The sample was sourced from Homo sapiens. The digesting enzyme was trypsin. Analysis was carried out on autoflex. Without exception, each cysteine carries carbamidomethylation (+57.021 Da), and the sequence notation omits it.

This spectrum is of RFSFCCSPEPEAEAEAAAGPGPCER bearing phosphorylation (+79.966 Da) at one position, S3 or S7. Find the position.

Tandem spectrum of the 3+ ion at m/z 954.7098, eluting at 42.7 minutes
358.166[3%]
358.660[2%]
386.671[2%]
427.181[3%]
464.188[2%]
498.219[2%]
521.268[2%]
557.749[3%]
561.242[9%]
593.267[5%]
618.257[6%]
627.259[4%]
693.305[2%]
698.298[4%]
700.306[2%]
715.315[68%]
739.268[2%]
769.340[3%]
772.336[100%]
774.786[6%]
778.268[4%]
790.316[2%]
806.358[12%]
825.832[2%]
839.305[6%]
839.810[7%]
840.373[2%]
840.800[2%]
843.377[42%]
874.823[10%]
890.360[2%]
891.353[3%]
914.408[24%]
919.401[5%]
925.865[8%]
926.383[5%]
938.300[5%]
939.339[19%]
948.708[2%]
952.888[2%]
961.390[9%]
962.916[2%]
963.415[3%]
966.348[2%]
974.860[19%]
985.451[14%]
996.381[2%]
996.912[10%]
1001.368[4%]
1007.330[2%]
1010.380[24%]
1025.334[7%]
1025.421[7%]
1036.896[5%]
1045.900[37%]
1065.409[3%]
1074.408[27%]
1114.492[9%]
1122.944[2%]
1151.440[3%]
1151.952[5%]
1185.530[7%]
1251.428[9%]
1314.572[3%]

What is seen for b5 at 778.268, b6 at 938.300 and y19^2 at 962.916 fits S3 and does not fit S7. The peptide is RFS[Phospho]FCCSPEPEAEAEAAAGPGPCER, with the modification on S3.

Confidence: 98%
Peak identities: 358.17 y6^2 | 386.67 y7^2 | 427.18 int(EPEA) | 464.19 y3 | 498.22 int(PEAEA) | 557.75 y11^2 | 561.24 y4 | 593.27 y12^2 | 618.26 y5 | 627.26 int(PEAEAE) | 693.31 y14^2 | 698.30 y6-17 | 715.32 y6 | 739.27 b11^2 | 772.34 y7 | 774.79 b12^2 | 778.27 b5 | 790.32 b13-98^2 | 806.36 y16^2 | 825.83 b14-98^2 | 839.31 b13^2 | 839.81 b13^2 isotope | 843.38 y8 | 874.82 b14^2 | 890.36 b15-98^2 | 914.41 y9 | 919.40 y18^2 | 925.87 b16-98^2 | 938.30 b6 | 939.34 b15^2 | 948.71 precursor-18^3 | 961.39 b17-98^2 | 962.92 y19^2 | 963.42 y19^2 isotope | 966.35 b16-17^2 | 974.86 b16^2 | 985.45 y10 | 996.91 b18-98^2 | 1001.37 b17-18^2 | 1007.33 b7-18 | 1010.38 b17^2 | 1025.33 b7 | 1025.42 b19-98^2 | 1036.90 b18-18^2 | 1045.90 b18^2 | 1065.41 b19-18^2 | 1074.41 b19^2 | 1114.49 y11 | 1122.94 b20^2 | 1151.44 b21^2 | 1151.95 b21^2 isotope | 1185.53 y12 | 1251.43 b9 | 1314.57 y13